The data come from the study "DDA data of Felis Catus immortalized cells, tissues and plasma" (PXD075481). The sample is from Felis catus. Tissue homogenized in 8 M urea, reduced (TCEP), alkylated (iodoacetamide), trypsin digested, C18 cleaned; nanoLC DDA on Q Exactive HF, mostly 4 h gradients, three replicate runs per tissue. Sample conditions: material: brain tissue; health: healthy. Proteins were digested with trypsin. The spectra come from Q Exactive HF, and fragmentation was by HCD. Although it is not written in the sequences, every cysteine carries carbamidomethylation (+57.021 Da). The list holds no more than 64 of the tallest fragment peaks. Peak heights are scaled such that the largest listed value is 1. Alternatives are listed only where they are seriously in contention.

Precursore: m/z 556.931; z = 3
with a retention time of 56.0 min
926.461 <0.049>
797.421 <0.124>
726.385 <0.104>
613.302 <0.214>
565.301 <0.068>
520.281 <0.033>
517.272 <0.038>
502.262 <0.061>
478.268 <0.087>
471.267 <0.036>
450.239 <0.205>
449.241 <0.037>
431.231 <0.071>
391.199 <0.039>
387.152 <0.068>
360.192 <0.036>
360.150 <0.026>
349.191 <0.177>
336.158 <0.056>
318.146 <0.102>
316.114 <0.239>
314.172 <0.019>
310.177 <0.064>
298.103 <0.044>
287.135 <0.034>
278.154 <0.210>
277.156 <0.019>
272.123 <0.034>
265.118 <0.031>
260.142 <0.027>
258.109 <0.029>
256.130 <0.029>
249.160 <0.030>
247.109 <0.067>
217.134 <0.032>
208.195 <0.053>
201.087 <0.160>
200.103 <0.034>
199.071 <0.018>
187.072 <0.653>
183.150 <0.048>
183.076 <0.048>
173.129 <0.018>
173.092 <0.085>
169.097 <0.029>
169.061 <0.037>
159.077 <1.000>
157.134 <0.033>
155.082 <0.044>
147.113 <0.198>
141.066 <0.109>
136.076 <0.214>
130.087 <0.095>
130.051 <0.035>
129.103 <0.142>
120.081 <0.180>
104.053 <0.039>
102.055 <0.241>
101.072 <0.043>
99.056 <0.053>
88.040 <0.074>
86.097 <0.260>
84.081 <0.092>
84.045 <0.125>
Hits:
* ESAQEPFDTVSPAYK: probable, 90%
Formula: C74H109N17O27 | Calculated mass: 1667.7679 Da | Bonds covered: 4 of 14 | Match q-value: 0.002 | Taxon: Felis catus | Order not fixed by the main ion series: E1-V10, P12-A13
Fragment annotation:
84.045: Imm-E-H2O
84.081: Imm-K-NH3
88.040: Imm-D
101.072: Imm-Q
102.055: a1
120.081: Imm-F
129.103: y1-H2O
130.087: y1-NH3
136.076: Imm-Y
147.113: y1
199.071: b2-H2O
310.177: y2
478.268: y4
565.301: y5
Looks chimeric with: DAEALYTAMK [z=2] - b2 187.072, y2 278.154, b3 316.114, y3 349.191, b4 387.152, y4 450.239, y5 613.302, y6 726.385, y7 797.421, y8 926.461